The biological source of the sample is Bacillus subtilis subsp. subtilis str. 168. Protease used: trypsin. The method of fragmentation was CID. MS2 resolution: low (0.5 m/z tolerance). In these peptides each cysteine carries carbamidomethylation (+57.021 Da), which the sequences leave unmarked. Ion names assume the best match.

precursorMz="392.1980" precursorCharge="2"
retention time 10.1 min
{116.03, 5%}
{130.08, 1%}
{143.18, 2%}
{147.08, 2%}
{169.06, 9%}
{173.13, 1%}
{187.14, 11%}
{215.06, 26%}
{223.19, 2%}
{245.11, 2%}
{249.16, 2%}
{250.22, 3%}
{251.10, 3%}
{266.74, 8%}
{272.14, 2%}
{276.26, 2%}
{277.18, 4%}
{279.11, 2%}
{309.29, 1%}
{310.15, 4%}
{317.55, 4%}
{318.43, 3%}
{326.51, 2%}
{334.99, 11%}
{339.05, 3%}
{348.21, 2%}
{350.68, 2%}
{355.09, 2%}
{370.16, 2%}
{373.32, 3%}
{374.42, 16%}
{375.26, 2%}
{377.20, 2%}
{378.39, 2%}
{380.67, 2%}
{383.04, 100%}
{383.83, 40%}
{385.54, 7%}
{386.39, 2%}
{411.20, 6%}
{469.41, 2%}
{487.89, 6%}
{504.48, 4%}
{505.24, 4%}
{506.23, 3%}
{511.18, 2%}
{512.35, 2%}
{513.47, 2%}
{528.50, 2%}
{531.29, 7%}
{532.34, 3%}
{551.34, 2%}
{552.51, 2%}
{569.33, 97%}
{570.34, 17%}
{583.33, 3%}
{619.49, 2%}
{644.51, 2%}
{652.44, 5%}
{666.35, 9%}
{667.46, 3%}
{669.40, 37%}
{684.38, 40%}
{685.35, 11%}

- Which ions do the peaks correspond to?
  m/z 147.08: y1 +K
m/z 310.15: y2 +Y
m/z 411.20: y3 +T
m/z 512.35: y4 +T
m/z 569.33: y5 +G
m/z 684.38: y6 +D
m/z 215.06: b2 +VD
m/z 272.14: b3 +G
m/z 666.35: y6-H2O
m/z 355.09: b4-H2O
m/z 187.14: a2
m/z 383.04: prec-H2O^2
m/z 570.34: y5 isotope
m/z 667.46: y6-H2O isotope
m/z 685.35: y6 isotope

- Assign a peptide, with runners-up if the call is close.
  VDGTTYK [0.99]